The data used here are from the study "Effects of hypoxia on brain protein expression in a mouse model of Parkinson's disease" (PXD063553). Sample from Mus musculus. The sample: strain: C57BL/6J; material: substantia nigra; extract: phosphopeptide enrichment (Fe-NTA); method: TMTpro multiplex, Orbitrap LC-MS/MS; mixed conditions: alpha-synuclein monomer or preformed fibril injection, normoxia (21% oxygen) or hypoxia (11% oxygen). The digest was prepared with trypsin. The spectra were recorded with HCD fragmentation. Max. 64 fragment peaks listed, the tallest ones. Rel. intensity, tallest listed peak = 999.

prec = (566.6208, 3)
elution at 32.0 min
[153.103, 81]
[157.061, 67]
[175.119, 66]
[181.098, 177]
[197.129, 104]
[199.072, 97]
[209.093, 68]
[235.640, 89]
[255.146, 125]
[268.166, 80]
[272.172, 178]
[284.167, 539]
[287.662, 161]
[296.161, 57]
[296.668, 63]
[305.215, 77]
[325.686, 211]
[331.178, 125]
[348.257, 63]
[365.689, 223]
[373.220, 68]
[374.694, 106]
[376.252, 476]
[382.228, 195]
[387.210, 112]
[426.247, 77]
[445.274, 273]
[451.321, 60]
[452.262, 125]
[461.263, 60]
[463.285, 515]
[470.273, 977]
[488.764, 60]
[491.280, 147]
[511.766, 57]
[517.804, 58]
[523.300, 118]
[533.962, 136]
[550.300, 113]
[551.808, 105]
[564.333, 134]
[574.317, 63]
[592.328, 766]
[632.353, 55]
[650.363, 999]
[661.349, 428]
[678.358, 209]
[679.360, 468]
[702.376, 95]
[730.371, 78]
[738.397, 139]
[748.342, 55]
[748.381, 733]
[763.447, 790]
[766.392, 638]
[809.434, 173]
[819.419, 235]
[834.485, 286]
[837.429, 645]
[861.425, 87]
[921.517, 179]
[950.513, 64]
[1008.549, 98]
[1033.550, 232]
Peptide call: (tmtpro)-ASESSALT(ph)PPTPR (prob. 99%)
PTMs: a TMTpro tag on the N-terminus and phosphorylation on T8
Formula: C63[13C]7H118N17[15N]2O27P
Monoisotopic mass: 1696.8358 Da
Mass error: +2.8 ppm
Explained intensity: 82%
Bond coverage: 12 of 12
Protein's organism: Mus musculus
Neutral mass: 1696.841 Da
Residues the ladder does not order: none
Peak identities: y6-98 (650.36), y4 (470.27), y7-98 (763.45), b3 (592.33), b5-18 (748.38), b6 (837.43), b5 (766.39), y5^2 (284.17), b2 (463.29), b1 (376.25), b4 (679.36), b4-18 (661.35), y8-98 (834.49), b2-18 (445.27), b6-18 (819.42), b8-98 (1033.55), y6-98^2 (325.69), y7-98^2 (382.23), y9-98 (921.52), y2 (272.17), a6 (809.43), a5 (738.40), precursor-98^3 (533.96), a3 (564.33), y4-18 (452.26), y2-17 (255.15), y5-17 (550.30), y10-98 (1008.55), y4^2 (235.64), y7 (861.43), cleaved tag (305.22), y3 (373.22), y1 (175.12), b7 (950.51), b3-18 (574.32), a1 (348.26), y9-98^2 (461.26), internal PPT (296.16), y6 (748.34)